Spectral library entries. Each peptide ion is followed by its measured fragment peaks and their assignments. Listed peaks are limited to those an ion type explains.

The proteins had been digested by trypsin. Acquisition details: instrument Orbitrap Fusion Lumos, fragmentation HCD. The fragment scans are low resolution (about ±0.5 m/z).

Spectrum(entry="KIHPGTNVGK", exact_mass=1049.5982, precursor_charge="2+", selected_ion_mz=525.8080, m_z=[204.2, 279.2, 351.3, 361.3, 379.3, 405.4, 417.3, 516.6, 575.3, 672.4, 673.4, 809.5, 810.5, 847.5, 922.5], int=[1279, 735, 1016, 1577, 3414, 6153, 961, 3773, 1057, 9999, 3537, 2462, 1325, 1091, 1037], annotation=["y2", "y6-H2O 2+", "a3", "b3-H2O", "b3", "y8 2+", "y4", "prec-H2O 2+", "y6", "y7", "y7 isotope", "y8", "y8 isotope", "b8", "y9"])
Assignment confidence: firm